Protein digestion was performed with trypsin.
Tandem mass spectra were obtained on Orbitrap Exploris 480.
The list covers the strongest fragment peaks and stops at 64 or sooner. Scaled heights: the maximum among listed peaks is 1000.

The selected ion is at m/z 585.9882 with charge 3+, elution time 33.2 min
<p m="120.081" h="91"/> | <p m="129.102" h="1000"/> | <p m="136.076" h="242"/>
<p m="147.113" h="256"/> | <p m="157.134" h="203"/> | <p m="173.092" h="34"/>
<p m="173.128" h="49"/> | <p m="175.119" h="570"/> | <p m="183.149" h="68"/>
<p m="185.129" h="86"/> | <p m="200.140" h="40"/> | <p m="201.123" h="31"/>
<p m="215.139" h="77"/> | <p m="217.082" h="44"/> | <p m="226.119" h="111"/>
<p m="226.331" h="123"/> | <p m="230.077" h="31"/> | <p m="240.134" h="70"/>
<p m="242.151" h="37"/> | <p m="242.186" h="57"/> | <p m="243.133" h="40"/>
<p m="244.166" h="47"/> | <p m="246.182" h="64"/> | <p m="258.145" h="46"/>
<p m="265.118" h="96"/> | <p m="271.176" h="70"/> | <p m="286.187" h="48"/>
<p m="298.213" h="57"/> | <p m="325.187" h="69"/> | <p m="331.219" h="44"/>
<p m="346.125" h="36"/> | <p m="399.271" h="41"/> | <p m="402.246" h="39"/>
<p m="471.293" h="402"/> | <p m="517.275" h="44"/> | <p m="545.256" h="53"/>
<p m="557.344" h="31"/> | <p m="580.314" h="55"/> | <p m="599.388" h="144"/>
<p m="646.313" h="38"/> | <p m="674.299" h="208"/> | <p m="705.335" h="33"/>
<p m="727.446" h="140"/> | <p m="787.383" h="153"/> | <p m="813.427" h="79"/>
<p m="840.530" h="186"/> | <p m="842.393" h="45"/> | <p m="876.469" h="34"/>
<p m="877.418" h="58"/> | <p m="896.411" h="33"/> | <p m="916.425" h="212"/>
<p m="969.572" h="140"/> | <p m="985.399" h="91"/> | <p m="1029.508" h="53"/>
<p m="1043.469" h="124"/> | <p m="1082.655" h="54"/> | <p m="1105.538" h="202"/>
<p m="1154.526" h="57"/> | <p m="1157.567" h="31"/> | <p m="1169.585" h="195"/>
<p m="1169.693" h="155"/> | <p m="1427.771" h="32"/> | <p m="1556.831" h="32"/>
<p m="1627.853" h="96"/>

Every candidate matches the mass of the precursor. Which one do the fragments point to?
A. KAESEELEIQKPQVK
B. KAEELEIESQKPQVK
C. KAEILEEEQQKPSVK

Answer: A, KAESEELEIQKPQVK.

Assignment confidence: 99%
What each peak is:
147.113,y1
246.182,y2
471.293,y4
599.388,y5
727.446,y6
840.530,y7
969.572,y8
1082.655,y9
1427.771,y12
1627.853,y14
200.140,b2
545.256,b5
674.299,b6
787.383,b7
916.425,b8
1029.508,b9
1157.567,b10
129.102,y1-H2O
580.314,precursor-NH3^3
325.187,internal-PQV
346.125,internal-ESE